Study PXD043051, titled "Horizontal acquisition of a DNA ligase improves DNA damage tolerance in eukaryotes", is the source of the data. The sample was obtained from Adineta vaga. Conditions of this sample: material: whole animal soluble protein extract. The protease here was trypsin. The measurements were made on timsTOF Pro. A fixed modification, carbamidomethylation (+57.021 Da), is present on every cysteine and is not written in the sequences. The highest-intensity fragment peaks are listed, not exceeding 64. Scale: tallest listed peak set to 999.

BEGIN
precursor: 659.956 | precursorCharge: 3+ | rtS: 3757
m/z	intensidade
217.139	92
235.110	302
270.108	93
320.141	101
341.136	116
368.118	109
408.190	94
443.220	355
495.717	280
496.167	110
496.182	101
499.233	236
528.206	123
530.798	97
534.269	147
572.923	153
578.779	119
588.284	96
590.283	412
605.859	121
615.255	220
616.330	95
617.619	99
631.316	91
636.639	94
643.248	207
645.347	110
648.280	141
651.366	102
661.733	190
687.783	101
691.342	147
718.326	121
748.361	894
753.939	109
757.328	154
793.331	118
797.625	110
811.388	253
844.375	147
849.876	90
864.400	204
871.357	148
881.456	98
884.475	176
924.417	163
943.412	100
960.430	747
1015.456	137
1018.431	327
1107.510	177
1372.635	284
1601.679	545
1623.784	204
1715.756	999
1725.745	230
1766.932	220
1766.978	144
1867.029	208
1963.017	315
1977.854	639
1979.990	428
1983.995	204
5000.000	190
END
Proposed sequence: DFIDDHQFPDGTFHMR
Match confidence: 0.99
Calculated mass: 1976.8475 Da
Matched intensity: 43%
Backbone bonds with an ion: 8 of 15
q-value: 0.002
Observed mass: 1976.846 Da
Order not shown by the fragments: D1-F2, I3-D5, H6-Q7, P9-D10, H14-R16
Marked peaks: y14 = 1715.756; y6 = 748.361; y8 = 960.430; precursor = 1977.854; y4 = 590.283; y3 = 443.220; b8 = 1018.431; a2 = 235.110; y11 = 1372.635; y9 = 1107.510; b7 = 871.357; y5 = 691.342; y13-NH3++ = 793.331; internal-DDHQ = 496.182; y8-NH3 = 943.412; internal-PDG = 270.108; y14-NH3++ = 849.876